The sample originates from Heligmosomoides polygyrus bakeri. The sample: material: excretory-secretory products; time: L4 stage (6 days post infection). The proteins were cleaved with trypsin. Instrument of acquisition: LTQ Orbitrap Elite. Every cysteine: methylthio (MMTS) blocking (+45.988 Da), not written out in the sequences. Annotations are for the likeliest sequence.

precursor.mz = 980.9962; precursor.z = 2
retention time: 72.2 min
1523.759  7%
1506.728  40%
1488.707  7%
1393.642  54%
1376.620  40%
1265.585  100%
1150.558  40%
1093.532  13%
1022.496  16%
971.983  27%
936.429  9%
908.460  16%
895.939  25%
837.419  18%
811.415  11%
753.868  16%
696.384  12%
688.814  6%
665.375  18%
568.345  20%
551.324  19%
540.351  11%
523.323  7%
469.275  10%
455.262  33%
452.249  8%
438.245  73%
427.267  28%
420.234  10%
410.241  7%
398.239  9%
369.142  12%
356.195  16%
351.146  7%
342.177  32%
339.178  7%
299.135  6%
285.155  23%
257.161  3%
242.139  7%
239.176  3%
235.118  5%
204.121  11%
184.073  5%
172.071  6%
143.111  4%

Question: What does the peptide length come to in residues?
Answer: 20 amino acid residues.

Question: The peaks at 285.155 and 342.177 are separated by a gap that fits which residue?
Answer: Observed difference: 57.022. Matching residue: glycine (G). Residue mass: 57.021.

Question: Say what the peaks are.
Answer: 172.071 = int. NG, 235.118 = int. PH, 257.161 = a3, 285.155 = b3, 342.177 = b4, 398.239 = int. NGLL, 420.234 = y4-H2O, 427.267 = a5, 438.245 = y4, 455.262 = b5, 540.351 = a6, 551.324 = y5, 568.345 = b6, 665.375 = y6, 688.814 = y14-NH3²⁺, 753.868 = y15²⁺, 837.419 = y8, 895.939 = y18²⁺, 908.460 = y9, 971.983 = prec-H2O²⁺, 1022.496 = y10, 1093.532 = y11, 1150.558 = y12, 1265.585 = y13, 1376.620 = y14-NH3, 1393.642 = y14, 1488.707 = y15-H2O, 1506.728 = y15

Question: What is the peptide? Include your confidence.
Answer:
  AVNGLLQN(+0.98)GANAGDNLPHGK - confident, 99%